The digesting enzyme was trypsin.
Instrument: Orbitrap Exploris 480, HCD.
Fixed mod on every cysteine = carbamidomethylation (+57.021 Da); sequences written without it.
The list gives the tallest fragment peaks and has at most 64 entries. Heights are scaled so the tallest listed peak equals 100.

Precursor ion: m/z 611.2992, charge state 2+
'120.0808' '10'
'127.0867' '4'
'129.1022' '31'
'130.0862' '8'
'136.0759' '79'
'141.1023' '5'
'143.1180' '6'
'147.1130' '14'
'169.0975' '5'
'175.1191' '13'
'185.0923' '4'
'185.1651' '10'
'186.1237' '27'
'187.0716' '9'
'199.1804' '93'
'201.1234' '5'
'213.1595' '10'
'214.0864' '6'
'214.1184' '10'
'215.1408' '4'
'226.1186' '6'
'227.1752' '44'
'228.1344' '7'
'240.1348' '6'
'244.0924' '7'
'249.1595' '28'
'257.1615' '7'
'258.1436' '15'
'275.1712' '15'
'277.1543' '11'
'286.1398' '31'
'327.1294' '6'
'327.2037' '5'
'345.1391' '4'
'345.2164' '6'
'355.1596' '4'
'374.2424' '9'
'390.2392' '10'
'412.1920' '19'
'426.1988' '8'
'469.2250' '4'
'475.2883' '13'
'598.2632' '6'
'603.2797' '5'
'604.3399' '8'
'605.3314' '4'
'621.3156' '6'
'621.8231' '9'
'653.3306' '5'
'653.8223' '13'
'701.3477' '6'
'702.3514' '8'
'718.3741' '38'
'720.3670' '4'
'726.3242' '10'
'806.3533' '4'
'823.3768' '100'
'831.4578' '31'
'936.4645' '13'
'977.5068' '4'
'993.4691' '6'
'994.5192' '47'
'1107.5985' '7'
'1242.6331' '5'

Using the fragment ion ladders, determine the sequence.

A neutral mass of 1220.584 Da follows from the precursor at m/z 611.2992 with charge 2+.

y series, C-terminal residue first, counted from water plus a proton (19.018):
y1 175.1191: +156.1013 = R
y3 469.2250: +294.1059 = a gap that fits F + M(+15.99), or M + Y (order open)
y4 598.2632: +129.0382 = E
y5 726.3242: +128.0610 = Q
y6 823.3768: +97.0526 = P
y7 936.4645: +113.0877 = L/I
How far from the last y ion to MH+? 285.13 = a gap that fits E + R (order open)

The b ladder begins at 1.007 (a proton) and is read from the N-terminus:
b? 187.0716: +186.0643 = a gap that fits W, or A + D, or E + G (order open)
b? 286.1398: +99.0682 = V

Combined: {186.0643}VLPQE{294.1059}R. These steps give only the mass of each gap. Leu and Ile weigh the same, so both are written L.

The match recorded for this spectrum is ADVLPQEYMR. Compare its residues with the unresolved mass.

- AD: calculated 186.064, observed 186.0643
- YM: calculated 294.104, observed 294.1059
The whole peptide comes to 1220.586 Da, against 1220.584 measured.

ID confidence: 99%
Fragment matches: immonium Y = 136.0759; y(1) = 175.1191; b(2) = 187.0716; a(3) = 258.1436; b(3) = 286.1398; int(PQE) = 355.1596; y(6)^2 = 412.1920; y(3) = 469.2250; y(4) = 598.2632; y(5) = 726.3242; y(6)-NH3 = 806.3533; y(6) = 823.3768; y(7) = 936.4645
Probably mixed in: LLYLNETVQK (2+), giving y(1) = 147.1130; b(2) = 227.1752; y(2) = 275.1712; y(3) = 374.2424; b(3) = 390.2392; y(4) = 475.2883; y(6) = 718.3741; y(7) = 831.4578; y(8) = 994.5192; y(9) = 1107.5985